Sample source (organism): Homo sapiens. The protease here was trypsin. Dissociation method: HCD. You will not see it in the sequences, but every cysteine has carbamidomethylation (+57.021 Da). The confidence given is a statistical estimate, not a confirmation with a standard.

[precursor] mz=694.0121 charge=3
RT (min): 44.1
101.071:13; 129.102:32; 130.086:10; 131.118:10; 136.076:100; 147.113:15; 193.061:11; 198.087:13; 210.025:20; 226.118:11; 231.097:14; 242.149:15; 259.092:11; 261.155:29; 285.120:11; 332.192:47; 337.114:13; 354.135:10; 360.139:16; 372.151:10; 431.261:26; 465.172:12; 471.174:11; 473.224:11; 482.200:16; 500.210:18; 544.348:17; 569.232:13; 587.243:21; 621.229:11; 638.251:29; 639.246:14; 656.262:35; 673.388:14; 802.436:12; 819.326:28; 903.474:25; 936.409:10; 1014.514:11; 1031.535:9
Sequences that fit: {"(+42.01)-QGGSQSSYVLQTEELVANK": "very high"}
Formula: C88H142N24O34
Theoretical neutral mass: 2079.0120 Da
Mass error: +1.2 ppm
Explained intensity: 78%
Protein match: Semenogelin-1 (SEMG1, P04279)
Position in protein: 187-205
Protein's organism: Homo sapiens
Marked peaks: 147.113 (y1), 261.155 (y2), 332.192 (y3), 431.261 (y4), 544.348 (y5), 673.388 (y6), 802.436 (y7), 903.474 (y8), 1031.535 (y9), 285.120 (b3), 372.151 (b4), 500.210 (b5), 587.243 (b6), 936.409 (b9), 129.102 (y1-H2O), 130.086 (y1-NH3), 1014.514 (y9-NH3), 482.200 (b5-H2O), 569.232 (b6-H2O), 656.262 (b7-H2O), 819.326 (b8-H2O), 231.097 (int(TE)), 242.149 (int(LQ)), 259.092 (int(EE)), 360.139 (int(TEE)), 473.224 (int(TEEL)), 101.071 (imm(Q)), 136.076 (imm(Y))